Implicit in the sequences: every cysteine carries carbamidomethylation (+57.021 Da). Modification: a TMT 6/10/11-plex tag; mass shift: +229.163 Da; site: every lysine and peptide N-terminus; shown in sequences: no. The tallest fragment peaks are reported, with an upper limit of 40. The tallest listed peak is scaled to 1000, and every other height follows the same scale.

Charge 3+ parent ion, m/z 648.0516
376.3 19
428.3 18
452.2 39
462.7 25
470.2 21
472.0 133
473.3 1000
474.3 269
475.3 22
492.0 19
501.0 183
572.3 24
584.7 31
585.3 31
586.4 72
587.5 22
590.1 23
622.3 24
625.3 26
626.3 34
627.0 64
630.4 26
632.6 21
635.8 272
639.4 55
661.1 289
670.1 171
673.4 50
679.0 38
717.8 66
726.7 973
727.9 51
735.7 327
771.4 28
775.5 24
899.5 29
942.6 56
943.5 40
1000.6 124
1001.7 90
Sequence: AIASAQQTPATSLPK, almost certain
Elemental formula: C80[13C]8H150N20[15N]2O26
Monoisotopic mass: 1941.1301 Da
Share of listed intensity explained: 80%
Cleavages seen: 8 of 14
Protein: Narbonolide/10-deoxymethynolide synthase PikA1 (PAPYR_8948, A0ABQ8U9J5)
Residues: 12883-12897
Measured neutral mass: 1941.133 Da
Specificity: one end was not made by the enzyme
Peak labels:
y1 376.3
y2 473.3
y4 673.4
y7 942.6
y7^2 472.0
b4 572.3
b6 771.4
b7 899.5
b8 1000.6
b8^2 501.0
b11^2 635.8
b12^2 679.0
b13^2 735.7
b5-H2O 625.3
b12-H2O^2 670.1
b13-H2O^2 726.7
y2 M+1 474.3
y7 M+1 943.5
b8 M+1 1001.7

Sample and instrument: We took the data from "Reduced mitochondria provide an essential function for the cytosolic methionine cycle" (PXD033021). Species sampled: Paratrimastix pyriformis. Conditions of this sample: material: cells; tmt channels: differential centrifugation subcellular fractions (LOPIT). Proteins were proteolysed with trypsin. The mass spectrometer used was Orbitrap Fusion, with CID as the fragmentation method. MS2 resolution: low (0.5 m/z tolerance).